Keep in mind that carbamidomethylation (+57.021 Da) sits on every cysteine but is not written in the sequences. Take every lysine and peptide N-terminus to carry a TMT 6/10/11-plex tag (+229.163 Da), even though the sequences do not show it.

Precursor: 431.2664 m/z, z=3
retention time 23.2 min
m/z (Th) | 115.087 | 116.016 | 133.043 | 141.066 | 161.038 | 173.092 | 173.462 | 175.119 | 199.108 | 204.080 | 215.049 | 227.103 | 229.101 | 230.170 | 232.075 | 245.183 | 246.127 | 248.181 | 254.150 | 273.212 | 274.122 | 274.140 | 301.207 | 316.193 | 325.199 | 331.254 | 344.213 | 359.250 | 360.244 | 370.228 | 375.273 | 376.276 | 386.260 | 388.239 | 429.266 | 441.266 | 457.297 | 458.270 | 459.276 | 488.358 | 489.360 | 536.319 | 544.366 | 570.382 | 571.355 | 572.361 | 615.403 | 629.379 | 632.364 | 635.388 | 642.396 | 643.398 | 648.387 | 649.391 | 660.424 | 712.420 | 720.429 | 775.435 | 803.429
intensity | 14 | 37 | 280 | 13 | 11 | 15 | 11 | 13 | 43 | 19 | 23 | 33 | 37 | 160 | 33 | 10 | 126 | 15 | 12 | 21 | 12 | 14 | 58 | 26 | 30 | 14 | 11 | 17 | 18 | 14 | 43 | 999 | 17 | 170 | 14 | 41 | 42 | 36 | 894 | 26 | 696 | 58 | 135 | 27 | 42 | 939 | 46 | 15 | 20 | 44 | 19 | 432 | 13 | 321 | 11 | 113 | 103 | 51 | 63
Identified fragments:
376.276	y1 +K
489.360	y2 +L
245.183	y2(2+)
649.391	y3 +C
325.199	y3(2+)
720.429	y4 +A
301.207	b1 +A
388.239	b2 +S
459.276	b3 +A
572.361	b4 +L
643.398	b5 +A
803.429	b6 +C
359.250	y1-NH3
632.364	y3-NH3
370.228	b2-H2O
441.266	b3-H2O
273.212	a1
360.244	a2
544.366	a4
615.403	a5
775.435	a6
204.080	AC-CO internal
232.075	AC internal
246.127	CL-CO internal
274.122	CL internal
133.043	imm C(cam)
230.170	cleaved tag
Candidate: ASALACLK (confident)
Chemical formula: C51[13C]8H104N12[15N]2O15S | Monoisotopic mass: 1290.7735 Da | Matched intensity: 87% | Backbone bonds with an ion: 7 of 7 | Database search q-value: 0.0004 | Protein match: Dihydrolipoyllysine-residue acetyltransferase component of pyruvate dehydrogenase complex, mitochondrial (DLAT, P10515) | Taxon: Homo sapiens | Observed mass: 1290.777 Da | Order not fixed by the main ion series: none

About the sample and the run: The sample derives from Homo sapiens. Digestion protease: trypsin. The fragmentation method was HCD, and the measurements were made on Orbitrap Fusion.